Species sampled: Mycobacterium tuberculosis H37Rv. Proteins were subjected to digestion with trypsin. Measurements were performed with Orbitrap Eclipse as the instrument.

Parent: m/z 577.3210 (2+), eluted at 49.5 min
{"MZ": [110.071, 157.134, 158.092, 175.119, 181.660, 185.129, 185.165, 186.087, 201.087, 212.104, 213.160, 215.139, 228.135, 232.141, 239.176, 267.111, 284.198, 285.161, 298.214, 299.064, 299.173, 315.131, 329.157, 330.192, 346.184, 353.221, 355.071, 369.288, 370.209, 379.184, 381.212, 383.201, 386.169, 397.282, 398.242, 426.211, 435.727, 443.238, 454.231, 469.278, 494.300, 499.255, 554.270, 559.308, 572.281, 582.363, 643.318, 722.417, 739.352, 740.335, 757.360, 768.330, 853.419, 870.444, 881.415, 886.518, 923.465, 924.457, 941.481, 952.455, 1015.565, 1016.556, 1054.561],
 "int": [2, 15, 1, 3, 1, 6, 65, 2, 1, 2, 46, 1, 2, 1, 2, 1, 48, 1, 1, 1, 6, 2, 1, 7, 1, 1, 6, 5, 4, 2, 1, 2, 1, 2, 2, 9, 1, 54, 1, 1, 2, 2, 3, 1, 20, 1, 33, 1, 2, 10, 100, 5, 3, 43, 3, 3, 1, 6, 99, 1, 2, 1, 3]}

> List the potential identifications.
  VIAINAEPNGR	99%

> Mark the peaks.
| m/z | ion |
|---|---|
| 157.134 | int(IA-CO) |
| 158.092 | y1-NH3 |
| 175.119 | y1 |
| 185.129 | int(IA) |
| 185.165 | a2 |
| 186.087 | int(NA) |
| 201.087 | int(AE) |
| 212.104 | int(PN) |
| 213.160 | b2 |
| 228.135 | int(IN) |
| 232.141 | y2 |
| 284.198 | b3 |
| 298.214 | int(IAI) |
| 299.173 | int(AIN) |
| 315.131 | int(NAE) |
| 329.157 | y3-NH3 |
| 346.184 | y3 |
| 369.288 | a4 |
| 370.209 | int(AINA) |
| 379.184 | y7^2 |
| 397.282 | b4 |
| 426.211 | y4-NH3 |
| 435.727 | y8^2 |
| 443.238 | y4 |
| 494.300 | b5-NH3 |
| 554.270 | y5-H2O |
| 572.281 | y5 |
| 582.363 | b6 |
| 643.318 | y6 |
| 739.352 | y7-H2O |
| 740.335 | y7-NH3 |
| 757.360 | y7 |
| 853.419 | y8-NH3 |
| 870.444 | y8 |
| 923.465 | y9-H2O |
| 924.457 | y9-NH3 |
| 941.481 | y9 |
| 1054.561 | y10 |

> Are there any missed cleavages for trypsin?
The peptide contains none.

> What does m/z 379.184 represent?
It is y7^2 at m/z 379.184: the last 7 residues (NAEPNGR), charge 2+.

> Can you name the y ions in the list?
y1, y2, y3, y4, y5, y6, y7, y8, y9 and y10.